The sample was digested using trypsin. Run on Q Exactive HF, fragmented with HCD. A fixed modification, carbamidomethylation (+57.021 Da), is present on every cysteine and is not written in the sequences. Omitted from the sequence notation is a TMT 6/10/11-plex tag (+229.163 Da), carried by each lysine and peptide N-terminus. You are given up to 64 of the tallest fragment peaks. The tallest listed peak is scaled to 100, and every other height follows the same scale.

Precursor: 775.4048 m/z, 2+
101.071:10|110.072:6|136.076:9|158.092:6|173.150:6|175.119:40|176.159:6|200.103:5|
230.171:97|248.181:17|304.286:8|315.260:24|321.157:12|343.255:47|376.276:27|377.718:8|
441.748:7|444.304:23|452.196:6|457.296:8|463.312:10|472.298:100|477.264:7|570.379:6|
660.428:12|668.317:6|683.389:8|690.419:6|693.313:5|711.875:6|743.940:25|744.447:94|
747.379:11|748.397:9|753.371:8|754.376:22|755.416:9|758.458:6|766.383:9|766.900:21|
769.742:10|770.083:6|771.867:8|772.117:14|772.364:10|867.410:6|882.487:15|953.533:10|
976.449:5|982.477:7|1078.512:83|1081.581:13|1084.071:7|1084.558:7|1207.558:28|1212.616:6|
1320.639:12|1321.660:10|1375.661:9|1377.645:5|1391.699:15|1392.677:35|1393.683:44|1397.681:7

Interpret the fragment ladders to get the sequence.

Precursor m/z 775.4048 at 2+ works out to 1548.795 Da neutral mass.

y-ion ladder, read starting at the C-terminus, from H2O plus a proton (19.018):
y1 175.119: +156.101 = R
y? 668.317: +493.198 = an unresolved gap
y? 867.410: +199.093 = a gap (could be A + Q, in either order)
y? 1078.512: +211.102 = a gap (could be N + P, in either order)
y? 1207.558: +129.046 = E
From the end of the y ladder to the whole peptide (MH+): 342.24 = L/I with the terminal +229.16

Stepping through the b ions from the N-terminus, beginning from a proton (1.007):
b1 343.255: +342.248 = L/I with the terminal +229.16
b2 472.298: +129.043 = E
b4 683.389: +211.091 = a gap (could be N + P, in either order)
b6 882.487: +199.098 = a gap (could be A + Q, in either order)
b7 953.533: +71.046 = A
b8 1081.581: +128.048 = Q
b9 1212.616: +131.035 = M
b10 1375.661: +163.045 = Y
The last b ion falls 156.13 short of MH+ minus water, which corresponds to R

These steps get as far as LE(211.091 Da)(199.098 Da)AQMYR, leaving the gaps open. Each L may be isoleucine.

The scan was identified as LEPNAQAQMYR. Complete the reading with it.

211.091 = PN (calculated 211.096)
199.098 = AQ (calculated 199.096)
Its calculated mass is 1548.792 Da, and the precursor gives 1548.795.

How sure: very strong
Peak annotations: 101.071 imm(Q) | 136.076 imm(Y) | 158.092 y1-NH3 | 175.119 y1 | 200.103 int AQ | 230.171 cleaved tag | 315.260 a1 | 321.157 y2-NH3 | 343.255 b1 | 444.304 a2 | 452.196 y3-NH3 | 472.298 b2 | 668.317 y5 | 683.389 b4 | 766.383 parent-H2O 2+ | 766.900 parent-NH3 2+ | 867.410 y7 | 882.487 b6 | 953.533 b7 | 1078.512 y9 | 1081.581 b8 | 1207.558 y10 | 1212.616 b9 | 1375.661 b10